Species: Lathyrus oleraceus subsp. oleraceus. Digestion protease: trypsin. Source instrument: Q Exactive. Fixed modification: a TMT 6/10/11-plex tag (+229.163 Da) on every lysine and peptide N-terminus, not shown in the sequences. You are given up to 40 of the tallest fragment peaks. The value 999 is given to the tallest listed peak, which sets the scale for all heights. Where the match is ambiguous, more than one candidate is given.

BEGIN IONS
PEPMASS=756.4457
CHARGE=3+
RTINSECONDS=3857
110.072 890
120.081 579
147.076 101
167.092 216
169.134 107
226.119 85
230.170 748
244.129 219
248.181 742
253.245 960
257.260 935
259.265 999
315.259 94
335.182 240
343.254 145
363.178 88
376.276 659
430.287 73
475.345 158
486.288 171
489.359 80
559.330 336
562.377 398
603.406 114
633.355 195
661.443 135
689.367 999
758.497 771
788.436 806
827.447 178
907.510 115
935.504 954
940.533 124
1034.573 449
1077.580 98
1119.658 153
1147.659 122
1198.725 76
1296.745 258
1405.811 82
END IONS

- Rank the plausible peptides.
    LSSGDVFVIPAGHPVSVK (confidence 99%)

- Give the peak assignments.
  110.07,immonium H
120.08,immonium F
226.12,internal-PAG
230.17,whole tag
315.26,a1
343.25,b1
363.18,internal-PAGH
376.28,y1
430.29,b2
475.35,y2
562.38,y3
661.44,y4
689.37,b5
758.50,y5
788.44,b6
907.51,a7
935.50,b7
1034.57,b8
1119.66,a9
1147.66,b9

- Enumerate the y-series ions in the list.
  y1, y2, y3, y4 and y5.